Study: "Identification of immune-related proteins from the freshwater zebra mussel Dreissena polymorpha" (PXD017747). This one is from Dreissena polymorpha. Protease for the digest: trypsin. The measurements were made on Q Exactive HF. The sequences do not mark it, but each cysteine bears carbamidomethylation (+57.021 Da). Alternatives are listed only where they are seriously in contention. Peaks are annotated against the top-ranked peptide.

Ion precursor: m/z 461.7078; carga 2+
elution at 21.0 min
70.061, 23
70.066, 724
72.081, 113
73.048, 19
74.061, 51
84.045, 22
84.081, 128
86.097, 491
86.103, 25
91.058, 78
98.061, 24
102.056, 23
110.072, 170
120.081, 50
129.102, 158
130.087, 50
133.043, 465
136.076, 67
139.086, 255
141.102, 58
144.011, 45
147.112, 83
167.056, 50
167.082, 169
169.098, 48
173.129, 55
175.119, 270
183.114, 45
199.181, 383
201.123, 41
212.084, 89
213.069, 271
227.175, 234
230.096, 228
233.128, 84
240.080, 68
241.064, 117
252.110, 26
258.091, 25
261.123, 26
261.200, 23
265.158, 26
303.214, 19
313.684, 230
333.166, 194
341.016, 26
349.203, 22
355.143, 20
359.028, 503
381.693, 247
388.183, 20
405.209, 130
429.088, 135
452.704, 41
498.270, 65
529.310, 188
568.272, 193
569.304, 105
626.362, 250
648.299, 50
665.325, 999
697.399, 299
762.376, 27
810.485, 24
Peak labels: [(175.119, "y1 +R"), (405.209, "y3 +TE"), (568.272, "y4 +Y"), (665.325, "y5 +P"), (333.166, "y5^2+"), (762.376, "y6 +P"), (381.693, "y6^2+"), (258.091, "b2 +CP"), (355.143, "b3 +P"), (388.183, "y3-NH3"), (648.299, "y5-NH3"), (240.080, "b2-H2O"), (133.043, "a1"), (230.096, "a2"), (452.704, "precursor-H2O^2+"), (233.128, "internal-PY-CO"), (261.123, "internal-PY"), (70.066, "P immonium"), (74.061, "T immonium"), (84.045, "E-H2O immonium"), (102.056, "E immonium"), (136.076, "Y immonium")]
Putative peptide: CPPYTER, confident
Modifications: only the fixed ones; Molecular formula: C39H59N11O13S; Calculated monoisotopic mass: 921.4015 Da; Precursor mass error: -0.4 ppm; Bonds covered: 5 of 6; From protein: Uncharacterized protein (DPMN_066041, A0A9D4BUP2); Location: 216-222; Species: Dreissena polymorpha; Stretches of unproven order: T5-E6